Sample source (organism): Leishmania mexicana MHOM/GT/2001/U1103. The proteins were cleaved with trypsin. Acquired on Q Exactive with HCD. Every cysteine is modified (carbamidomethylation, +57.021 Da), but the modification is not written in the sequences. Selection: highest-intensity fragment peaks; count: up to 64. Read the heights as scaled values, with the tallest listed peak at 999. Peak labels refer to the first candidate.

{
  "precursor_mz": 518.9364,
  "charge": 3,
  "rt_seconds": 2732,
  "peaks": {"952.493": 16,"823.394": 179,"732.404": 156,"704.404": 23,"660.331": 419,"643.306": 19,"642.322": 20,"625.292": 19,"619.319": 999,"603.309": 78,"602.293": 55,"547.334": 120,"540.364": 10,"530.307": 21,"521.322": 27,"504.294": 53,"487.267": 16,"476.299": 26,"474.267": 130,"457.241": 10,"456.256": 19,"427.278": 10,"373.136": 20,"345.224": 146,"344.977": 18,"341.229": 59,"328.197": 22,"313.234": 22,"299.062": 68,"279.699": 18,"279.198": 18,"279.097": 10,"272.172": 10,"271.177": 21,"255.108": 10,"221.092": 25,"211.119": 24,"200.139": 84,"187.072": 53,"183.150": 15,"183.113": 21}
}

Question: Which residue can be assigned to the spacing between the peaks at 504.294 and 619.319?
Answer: The residue mass of aspartate (D) is 115.027, which matches the gap of 115.025.

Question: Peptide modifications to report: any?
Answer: Negative.

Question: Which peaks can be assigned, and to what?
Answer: 187.07 int(GE), 211.12 b2-NH3+, 221.09 int(YG), 271.18 y2-NH3+, 279.10 int(YD), 313.23 a3+, 328.20 y3-NH3+, 341.23 b3+, 345.22 y3+, 373.14 int(GEEG), 456.26 y4-H2O+, 457.24 y4-NH3+, 474.27 y4+, 476.30 a4+, 487.27 b4-NH3+, 504.29 b4+, 602.29 b5-NH3+, 603.31 y5+, 619.32 b5+, 625.29 b11-H2O++, 642.32 y6-H2O+, 643.31 y6-NH3+, 660.33 y6+, 704.40 a6+, 732.40 b6+, 823.39 y7+, 952.49 b8+

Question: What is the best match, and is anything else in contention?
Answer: RAIYDIYGEEGIR
Confidence: 99%

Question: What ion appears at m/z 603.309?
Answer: The ion y5+ accounts for m/z 603.309: the last 5 residues (EEGIR), charge 1+.

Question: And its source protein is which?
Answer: Heat shock protein-like protein (LMXM_31_1940, E9B2X2), residues 64 to 76.

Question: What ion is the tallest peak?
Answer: m/z 619.319 is b5+: the first 5 residues (RAIYD), charge 1+.